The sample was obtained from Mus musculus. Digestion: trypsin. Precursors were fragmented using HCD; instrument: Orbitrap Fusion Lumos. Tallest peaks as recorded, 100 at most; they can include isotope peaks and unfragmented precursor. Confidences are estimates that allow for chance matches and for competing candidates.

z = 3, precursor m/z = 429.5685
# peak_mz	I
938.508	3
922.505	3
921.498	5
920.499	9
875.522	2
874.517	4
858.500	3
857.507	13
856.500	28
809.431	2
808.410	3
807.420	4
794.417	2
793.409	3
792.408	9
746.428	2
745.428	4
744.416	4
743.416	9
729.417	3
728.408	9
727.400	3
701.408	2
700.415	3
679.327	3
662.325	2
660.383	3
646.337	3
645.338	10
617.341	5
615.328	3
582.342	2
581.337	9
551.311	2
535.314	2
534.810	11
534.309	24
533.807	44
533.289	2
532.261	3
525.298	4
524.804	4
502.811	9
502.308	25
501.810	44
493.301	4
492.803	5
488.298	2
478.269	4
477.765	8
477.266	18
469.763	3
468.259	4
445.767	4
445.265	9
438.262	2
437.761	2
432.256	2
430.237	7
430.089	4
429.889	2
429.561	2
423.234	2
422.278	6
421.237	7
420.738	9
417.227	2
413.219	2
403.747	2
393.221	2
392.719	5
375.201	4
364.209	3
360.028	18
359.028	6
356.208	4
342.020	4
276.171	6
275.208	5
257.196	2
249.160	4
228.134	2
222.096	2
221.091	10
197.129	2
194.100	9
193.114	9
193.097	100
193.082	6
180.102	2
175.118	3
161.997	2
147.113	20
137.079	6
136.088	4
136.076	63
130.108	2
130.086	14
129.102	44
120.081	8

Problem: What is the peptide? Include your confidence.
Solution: GYLM(+15.99)RVEFKK, probability 0.99

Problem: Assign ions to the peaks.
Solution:
- 120.081: immonium F
- 129.102: y1-H2O
- 130.086: y1-NH3
- 136.076: immonium Y
- 137.079: immonium Y iso1
- 147.113: y1
- 193.097: a2
- 194.100: a2 iso1
- 221.091: b2
- 222.096: b2 iso1
- 257.196: y2-H2O
- 275.208: y2
- 276.171: internal-FK
- 356.208: y8+++
- 403.747: y6++
- 417.227: internal-LM(+15.99)R
- 422.278: y3
- 445.265: y7-CH4SO++
- 445.767: y7-CH4SO++ iso1
- 468.259: y7-H2O++
- 477.266: y7++
- 477.765: y7++ iso1
- 478.269: y7++ iso2
- 501.810: y8-CH4SO++
- 502.308: y8-CH4SO++ iso1
- 502.811: y8-CH4SO++ iso2
- 524.804: y8-H2O++
- 525.298: y8-NH3++
- 533.807: y8++
- 534.309: y8++ iso1
- 534.810: y8++ iso2
- 535.314: y8++ iso3
- 551.311: y4